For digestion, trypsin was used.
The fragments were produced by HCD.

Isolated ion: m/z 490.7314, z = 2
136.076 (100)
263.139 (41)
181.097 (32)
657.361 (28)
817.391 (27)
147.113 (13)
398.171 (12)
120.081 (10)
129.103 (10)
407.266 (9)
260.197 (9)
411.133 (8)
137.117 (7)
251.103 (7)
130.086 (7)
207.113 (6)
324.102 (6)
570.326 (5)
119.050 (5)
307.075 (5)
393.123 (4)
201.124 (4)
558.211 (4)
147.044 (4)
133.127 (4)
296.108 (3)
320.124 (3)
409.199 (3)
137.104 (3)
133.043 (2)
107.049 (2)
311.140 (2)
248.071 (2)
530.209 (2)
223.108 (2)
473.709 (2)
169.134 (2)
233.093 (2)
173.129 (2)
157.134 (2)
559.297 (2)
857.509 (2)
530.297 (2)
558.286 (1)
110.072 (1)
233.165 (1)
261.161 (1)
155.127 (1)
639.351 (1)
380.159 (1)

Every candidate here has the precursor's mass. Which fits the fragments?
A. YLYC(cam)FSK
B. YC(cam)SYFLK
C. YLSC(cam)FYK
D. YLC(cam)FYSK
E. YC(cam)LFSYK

B, which is YC(cam)SYFLK.

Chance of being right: 0.99
Assignments: 147.113 [y1], 260.197 [y2], 407.266 [y3], 570.326 [y4], 657.361 [y5], 817.391 [y6], 409.199 [y6++], 324.102 [b2], 411.133 [b3], 129.103 [y1-H2O], 130.086 [y1-NH3], 639.351 [y5-H2O], 393.123 [b3-H2O], 296.108 [a2], 223.108 [internal SY-CO], 233.093 [internal SY-H2O], 233.165 [internal FL-CO], 248.071 [internal C(cam)S], 251.103 [internal SY], 261.161 [internal FL], 311.140 [internal YF], 380.159 [internal SYF-H2O], 398.171 [internal SYF], 120.081 [immonium F], 133.043 [immonium C(cam)], 136.076 [immonium Y]